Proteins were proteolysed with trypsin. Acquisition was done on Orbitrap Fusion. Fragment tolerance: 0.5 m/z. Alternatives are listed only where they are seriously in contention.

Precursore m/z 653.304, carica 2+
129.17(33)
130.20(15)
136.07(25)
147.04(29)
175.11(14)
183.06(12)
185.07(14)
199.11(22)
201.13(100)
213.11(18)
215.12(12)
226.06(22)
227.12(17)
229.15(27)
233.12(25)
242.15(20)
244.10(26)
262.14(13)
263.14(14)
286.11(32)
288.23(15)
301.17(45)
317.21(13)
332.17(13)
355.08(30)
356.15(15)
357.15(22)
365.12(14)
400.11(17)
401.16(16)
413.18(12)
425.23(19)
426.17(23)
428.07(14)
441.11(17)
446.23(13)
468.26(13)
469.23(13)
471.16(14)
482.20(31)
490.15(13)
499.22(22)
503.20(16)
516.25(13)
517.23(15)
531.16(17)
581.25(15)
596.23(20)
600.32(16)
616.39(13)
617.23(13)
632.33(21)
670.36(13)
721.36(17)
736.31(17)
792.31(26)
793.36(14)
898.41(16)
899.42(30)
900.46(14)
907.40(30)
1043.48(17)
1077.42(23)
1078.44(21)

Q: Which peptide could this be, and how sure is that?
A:
1) DLGLDFYGYDK (99%)

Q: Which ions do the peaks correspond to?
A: 147.04: y1 | 262.14: y2 | 425.23: y3 | 482.20: y4 | 792.31: y6 | 907.40: y7 | 1077.42: y9 | 229.15: b2 | 286.11: b3 | 129.17: y1-H2O | 244.10: y2-H2O | 201.13: a2 | 136.07: imm(Y) | 793.36: y6 iso1

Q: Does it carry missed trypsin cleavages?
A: Missed sites: 0.